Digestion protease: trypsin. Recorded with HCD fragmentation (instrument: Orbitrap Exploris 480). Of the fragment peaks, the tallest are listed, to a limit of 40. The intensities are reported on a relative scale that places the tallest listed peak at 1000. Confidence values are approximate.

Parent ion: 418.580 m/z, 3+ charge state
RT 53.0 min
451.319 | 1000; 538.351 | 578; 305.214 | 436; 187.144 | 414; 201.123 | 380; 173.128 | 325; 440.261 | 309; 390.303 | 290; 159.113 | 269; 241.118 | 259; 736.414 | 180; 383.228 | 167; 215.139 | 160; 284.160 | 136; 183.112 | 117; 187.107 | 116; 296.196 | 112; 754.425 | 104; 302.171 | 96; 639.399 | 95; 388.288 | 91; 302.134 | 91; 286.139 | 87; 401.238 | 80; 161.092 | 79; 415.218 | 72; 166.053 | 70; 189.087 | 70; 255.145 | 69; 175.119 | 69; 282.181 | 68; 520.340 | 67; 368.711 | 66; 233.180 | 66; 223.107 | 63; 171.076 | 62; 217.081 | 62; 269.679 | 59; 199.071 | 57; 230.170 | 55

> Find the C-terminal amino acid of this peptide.
Lysine, symbol K.

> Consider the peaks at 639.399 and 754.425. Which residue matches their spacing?
The gap comes to 115.026. The residue that fits is aspartate (D), residue mass 115.027.

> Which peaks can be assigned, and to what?
* 159.113 = internal-SV-28
* 161.092 = internal-TS-28
* 171.076 = internal-TS-18
* 173.128 = a2
* 183.112 = b2-18
* 187.107 = internal-SV
* 187.144 = internal-TI-28
* 189.087 = internal-TS
* 199.071 = internal-DT-18
* 201.123 = b2
* 215.139 = internal-TI
* 217.081 = internal-DT
* 269.679 = y2^2+
* 284.160 = internal-TIS-18
* 296.196 = b3-18
* 302.134 = internal-SVD
* 302.171 = internal-TIS
* 305.214 = tag ion
* 368.711 = y4-18^2+
* 383.228 = b4-18
* 401.238 = b4
* 415.218 = internal-ISVD
* 451.319 = y1
* 520.340 = y2-18
* 538.351 = y2
* 639.399 = y3
* 736.414 = y4-18
* 754.425 = y4

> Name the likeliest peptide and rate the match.
VTISVDTSK(tmtpro)
Assignment confidence: secure
Close rivals: none

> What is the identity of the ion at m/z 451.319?
m/z 451.319: y1, the last residue (K), charge 1+.